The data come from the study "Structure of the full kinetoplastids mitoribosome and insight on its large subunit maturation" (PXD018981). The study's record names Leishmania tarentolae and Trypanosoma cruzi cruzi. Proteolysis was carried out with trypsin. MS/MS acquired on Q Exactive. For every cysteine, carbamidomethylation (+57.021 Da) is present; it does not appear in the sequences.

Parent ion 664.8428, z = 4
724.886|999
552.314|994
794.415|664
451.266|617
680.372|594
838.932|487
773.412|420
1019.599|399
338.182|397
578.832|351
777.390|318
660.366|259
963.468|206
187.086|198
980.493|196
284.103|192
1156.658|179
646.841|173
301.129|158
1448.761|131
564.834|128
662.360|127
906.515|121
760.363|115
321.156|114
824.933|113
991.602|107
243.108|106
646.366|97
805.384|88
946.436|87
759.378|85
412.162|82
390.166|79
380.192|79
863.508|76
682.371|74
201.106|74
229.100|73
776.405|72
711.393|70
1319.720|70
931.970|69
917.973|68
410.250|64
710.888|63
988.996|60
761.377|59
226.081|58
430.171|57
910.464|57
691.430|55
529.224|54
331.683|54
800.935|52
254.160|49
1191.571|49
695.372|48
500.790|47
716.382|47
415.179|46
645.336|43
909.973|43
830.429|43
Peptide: GVPRPAITNLHYEPMWNQTLYR
Estimated confidence: 99%
Modifications: none
Molecular formula: C121H182N34O32S
Calculated mass: 2655.3380 Da
Error: +1.5 ppm
Explained intensity: 80%
Cleavages seen: 14 of 21
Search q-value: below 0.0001
From protein: Uncharacterized protein (LtaPh_1612200, A0A640KCQ4)
Residues: 168-189
Taxon: Leishmania tarentolae
Observed mass: 2655.342 Da
Order not fixed by the main ion series: G1-R4, P5-I7, T8-N9, Y21-R22
Ions assigned: 201.106 internal-PM-28, 229.100 internal-PM, 243.108 internal-NQ, 254.160 internal-PR, 301.129 internal-HY, 321.156 y2-17, 331.683 y5-18^2, 338.182 y2, 390.166 internal-YEP, 410.250 b4, 412.162 internal-HYE-18, 415.179 internal-PMW, 430.171 internal-HYE, 451.266 y3, 529.224 internal-PMWN, 552.314 y4, 578.832 b11^2, 660.366 b12^2, 662.360 y5-18, 680.372 y5, 691.430 b7, 724.886 b13^2, 773.412 b14^2, 776.405 y6-18, 777.390 y6-17, 794.415 y6, 838.932 b15^2, 906.515 b9, 931.970 b16^2, 963.468 y7-17, 980.493 y7, 988.996 b17^2, 991.602 a10, 1019.599 b10, 1156.658 b11, 1191.571 y9-17, 1319.720 b12, 1448.761 b13